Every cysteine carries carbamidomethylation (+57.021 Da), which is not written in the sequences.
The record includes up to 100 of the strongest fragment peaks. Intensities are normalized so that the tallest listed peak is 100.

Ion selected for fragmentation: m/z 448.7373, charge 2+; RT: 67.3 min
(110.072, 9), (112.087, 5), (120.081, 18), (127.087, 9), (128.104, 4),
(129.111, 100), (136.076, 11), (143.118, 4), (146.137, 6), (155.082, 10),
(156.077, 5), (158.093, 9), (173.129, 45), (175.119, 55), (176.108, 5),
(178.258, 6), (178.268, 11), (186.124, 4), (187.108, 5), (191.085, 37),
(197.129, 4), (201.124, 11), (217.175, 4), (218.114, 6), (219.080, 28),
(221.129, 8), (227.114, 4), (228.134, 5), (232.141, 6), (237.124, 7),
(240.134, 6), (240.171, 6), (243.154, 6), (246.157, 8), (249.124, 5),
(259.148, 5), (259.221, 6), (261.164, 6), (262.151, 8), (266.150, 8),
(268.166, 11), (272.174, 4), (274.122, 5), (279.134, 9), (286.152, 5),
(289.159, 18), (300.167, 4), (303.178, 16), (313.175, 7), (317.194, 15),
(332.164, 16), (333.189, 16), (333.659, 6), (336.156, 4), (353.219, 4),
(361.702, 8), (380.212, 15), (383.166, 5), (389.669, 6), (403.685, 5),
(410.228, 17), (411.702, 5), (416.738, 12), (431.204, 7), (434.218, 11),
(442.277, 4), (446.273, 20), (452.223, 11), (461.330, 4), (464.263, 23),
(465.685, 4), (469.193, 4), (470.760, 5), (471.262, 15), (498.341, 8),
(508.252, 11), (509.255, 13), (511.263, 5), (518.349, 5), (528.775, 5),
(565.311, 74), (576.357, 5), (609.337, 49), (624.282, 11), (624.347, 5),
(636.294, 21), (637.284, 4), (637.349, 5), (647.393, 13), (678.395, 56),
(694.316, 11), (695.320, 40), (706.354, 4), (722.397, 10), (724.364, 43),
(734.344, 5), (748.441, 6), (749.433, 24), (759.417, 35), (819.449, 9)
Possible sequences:
- M[+15.9949]ALTFAAR (0.99)
Modifications: oxidation on M1; Formula: C39H65N11O11S; Calculated mass: 895.4586 Da; Precursor mass error: +1.6 ppm; Intensity explained: 31%; Protein: Methanol dehydrogenase regulator MoxR-like protein (RHE_CH03052, Q2K5R7); Position in protein: 308-315; Taxon: Rhizobium etli; Neutral mass: 895.460 Da; Residues the ladder does not order: none
Ion assignments: {"y1": 175.119, "y2": 246.157, "y3": 317.194, "y4": 464.263, "y5": 565.311, "y6": 678.395, "y7": 749.433, "b2": 219.080, "b3": 332.164, "y1-NH3": 158.093, "y3-NH3": 300.167, "b2-CH4SO": 155.082, "b3-CH4SO": 268.166, "a2": 191.085, "parent-CH4SO^2": 416.738, "imm(R-NH3)": 112.087, "imm(F)": 120.081}

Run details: The sample under study is from Rhizobium etli CFN 42. Sample details: strain: CFN42; material: free-living cells; setting: free-living culture; time: 6 h growth; medium: minimal medium with ammonium chloride and succinate. For digestion, trypsin was used. Precursors were fragmented using HCD; instrument: LTQ.